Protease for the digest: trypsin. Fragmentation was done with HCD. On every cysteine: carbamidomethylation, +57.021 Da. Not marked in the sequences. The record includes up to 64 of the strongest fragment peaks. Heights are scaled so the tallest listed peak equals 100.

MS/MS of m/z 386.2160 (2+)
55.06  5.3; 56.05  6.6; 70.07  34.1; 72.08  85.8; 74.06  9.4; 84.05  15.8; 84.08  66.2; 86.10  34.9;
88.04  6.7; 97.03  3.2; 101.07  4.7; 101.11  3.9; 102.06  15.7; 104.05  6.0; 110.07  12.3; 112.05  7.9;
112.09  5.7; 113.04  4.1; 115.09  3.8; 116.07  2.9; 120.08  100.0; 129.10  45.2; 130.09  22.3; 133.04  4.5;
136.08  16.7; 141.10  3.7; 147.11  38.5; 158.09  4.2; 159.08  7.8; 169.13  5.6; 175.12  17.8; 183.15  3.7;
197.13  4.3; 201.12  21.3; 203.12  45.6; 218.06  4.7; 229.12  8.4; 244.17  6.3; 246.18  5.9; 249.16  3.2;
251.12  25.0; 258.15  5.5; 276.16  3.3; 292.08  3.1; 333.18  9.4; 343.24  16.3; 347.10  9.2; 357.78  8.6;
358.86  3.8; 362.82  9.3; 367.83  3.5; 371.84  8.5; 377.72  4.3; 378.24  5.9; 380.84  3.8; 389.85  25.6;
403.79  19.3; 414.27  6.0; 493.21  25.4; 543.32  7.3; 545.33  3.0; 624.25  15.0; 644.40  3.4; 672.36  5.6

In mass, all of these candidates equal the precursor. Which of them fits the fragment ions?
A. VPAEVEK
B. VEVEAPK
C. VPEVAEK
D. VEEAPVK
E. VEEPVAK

D, VEEAPVK.

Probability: 0.99
Ion assignments: 70.07 (immonium P), 72.08 (immonium V), 84.05 (immonium E-H2O), 84.08 (immonium K-NH3), 101.11 (immonium K), 102.06 (immonium E), 129.10 (y1-H2O), 130.09 (y1-NH3), 147.11 (y1), 201.12 (a2), 229.12 (b2), 246.18 (y2), 343.24 (y3), 414.27 (y4), 543.32 (y5), 672.36 (y6)